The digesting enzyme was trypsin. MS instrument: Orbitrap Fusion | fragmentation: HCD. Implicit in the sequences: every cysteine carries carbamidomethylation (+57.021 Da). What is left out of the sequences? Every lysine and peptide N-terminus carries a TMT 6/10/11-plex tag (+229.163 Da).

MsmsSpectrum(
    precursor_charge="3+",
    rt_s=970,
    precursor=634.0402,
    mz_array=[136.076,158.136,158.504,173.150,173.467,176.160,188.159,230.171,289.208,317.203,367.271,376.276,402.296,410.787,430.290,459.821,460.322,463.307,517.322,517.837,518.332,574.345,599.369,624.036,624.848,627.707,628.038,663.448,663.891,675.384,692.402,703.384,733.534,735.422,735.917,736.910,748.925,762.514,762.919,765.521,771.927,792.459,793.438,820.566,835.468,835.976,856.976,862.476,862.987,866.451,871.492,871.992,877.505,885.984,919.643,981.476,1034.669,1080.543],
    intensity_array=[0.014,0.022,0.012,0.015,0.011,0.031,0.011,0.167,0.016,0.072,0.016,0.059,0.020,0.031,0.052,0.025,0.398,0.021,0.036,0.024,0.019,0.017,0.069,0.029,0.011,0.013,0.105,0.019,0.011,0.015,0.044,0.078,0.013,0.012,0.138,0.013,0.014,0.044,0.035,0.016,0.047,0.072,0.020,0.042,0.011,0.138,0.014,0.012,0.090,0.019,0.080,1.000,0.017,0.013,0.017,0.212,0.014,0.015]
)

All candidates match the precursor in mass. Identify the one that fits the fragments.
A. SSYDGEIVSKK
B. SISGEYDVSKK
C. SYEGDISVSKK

SISGEYDVSKK, listed as B.

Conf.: firm, 99%
Fragment assignments: 136.08 -> immonium Y, 230.17 -> intact tag, 289.21 -> a1, 317.20 -> b1, 367.27 -> y2^2, 376.28 -> y1, 402.30 -> a2, 410.79 -> y3^2, 430.29 -> b2, 460.32 -> y4^2, 517.32 -> b3, 517.84 -> y5^2, 574.35 -> b4, 599.37 -> y6^2, 628.04 -> precursor-H2O^3, 663.89 -> y7^2, 692.40 -> y8^2, 703.38 -> b5, 733.53 -> y2, 735.92 -> y9^2, 762.92 -> b10^2, 792.46 -> y10^2, 820.57 -> y3, 866.45 -> b6, 919.64 -> y4, 981.48 -> b7, 1034.67 -> y5, 1080.54 -> b8